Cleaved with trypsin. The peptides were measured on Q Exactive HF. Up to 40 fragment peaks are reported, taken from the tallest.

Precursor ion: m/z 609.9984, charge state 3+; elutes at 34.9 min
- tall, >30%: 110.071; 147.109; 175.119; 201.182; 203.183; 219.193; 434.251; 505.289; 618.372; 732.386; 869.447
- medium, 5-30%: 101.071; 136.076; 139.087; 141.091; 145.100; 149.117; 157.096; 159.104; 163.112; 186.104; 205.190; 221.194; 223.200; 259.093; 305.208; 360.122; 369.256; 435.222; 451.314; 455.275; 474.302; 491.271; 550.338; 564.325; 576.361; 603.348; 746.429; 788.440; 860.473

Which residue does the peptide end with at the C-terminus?
R (arginine).

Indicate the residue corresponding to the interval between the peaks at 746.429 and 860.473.
The difference is 114.044, which corresponds to asparagine (N), residue mass 114.043.

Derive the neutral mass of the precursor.
Applying (m/z − 1.00728) × 3 yields 1826.973 Da.

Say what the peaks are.
101.071 → immonium Q
110.071 → immonium H
175.119 → y1
259.093 → internal EE
434.251 → b1
435.222 → y7²⁺
474.302 → y4
505.289 → b2
603.348 → y5
618.372 → b3
732.386 → y6
746.429 → b4
860.473 → b5
869.447 → y7

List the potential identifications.
(itraq8)-EALQNVHEEVSLR, 0.99